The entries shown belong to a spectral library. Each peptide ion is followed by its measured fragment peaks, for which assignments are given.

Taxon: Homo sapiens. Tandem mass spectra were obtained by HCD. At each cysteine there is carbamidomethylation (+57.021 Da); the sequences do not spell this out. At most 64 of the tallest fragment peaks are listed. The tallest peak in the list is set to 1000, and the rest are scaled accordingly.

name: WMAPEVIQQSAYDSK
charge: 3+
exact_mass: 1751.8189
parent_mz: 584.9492
productMz: [120.0813,129.0667,129.1028,130.0870,131.1185,136.0761,147.1130,149.0715,159.0924,175.1194,199.1088,216.0990,216.1342,227.1029,229.1188,234.1451,239.1152,240.0981,242.1499,249.1239,257.1252,272.1729,290.1325,294.9512,298.1398,298.1759,299.1393,310.1768,318.1266,326.1729,349.1721,372.1377,389.1648,397.2110,439.2549,454.7100,463.2474,512.2388,528.2527,567.3110,572.3177,583.2737,615.2598,638.3250,670.3052,671.2947,686.3336,697.3080,698.3192,714.3305,769.4439,780.3527,781.3358,782.4608,798.3640,827.4217,828.4194,891.3781,908.4110,909.3986,925.4866,926.4213,929.5297,1039.5109]
relInt: [332,67,391,211,70,367,298,90,254,247,94,71,72,454,65,691,65,159,407,196,175,1000,297,71,175,66,63,63,276,587,383,94,247,80,76,302,73,512,68,69,165,359,255,162,977,267,204,149,153,845,73,195,509,379,489,76,172,77,93,630,65,389,333,94]
ann: [null,null,"y1-H2O","y1-NH3",null,"imm(Y)","y1",null,"imm(W)",null,"int PE-CO","int QS","y2-H2O","int PE","int EV","y2",null,null,"int IQ",null,"int QQ",null,"a2",null,"int APE",null,null,null,"b2","int PEV","y3",null,"b3","int APEV","int PEVI","y8-H2O^2",null,"y4",null,"int PEVIQ",null,"y5","b5",null,"y6",null,"a6",null,null,"b6",null,"y7-H2O","y7-NH3",null,"y7",null,null,null,"y8-H2O","y8-NH3",null,"y8",null,"y9"]
Certainty: almost certain, 99%

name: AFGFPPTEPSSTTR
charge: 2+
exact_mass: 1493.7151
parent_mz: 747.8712
productMz: [120.0817,129.1033,177.1038,191.1193,199.1086,219.1143,244.1671,276.1360,284.0116,313.0265,321.1626,337.1879,373.1880,378.1828,395.2102,423.2060,425.2078,488.2433,492.2637,496.9957,509.9947,520.2560,527.7637,536.7708,648.3341,738.9066,777.3803,878.4295,975.4797,977.4949,1054.5276,1055.5128,1072.5336,1276.6287]
relInt: [79,21,25,84,12,123,22,233,27,19,19,16,18,20,148,22,30,77,23,16,54,14,15,1000,129,31,27,29,159,14,21,18,595,30]
ann: ["imm(F)",null,null,"a2","int PT","b2",null,"b3",null,null,null,null,null,null,"a4","b4","int PPTE","y9^2","a5",null,null,"b5","y10-H2O^2","y10^2","y6",null,"y7","y8","y9",null,"y10-H2O","y10-NH3","y10","y12"]
Certainty: almost certain, 99%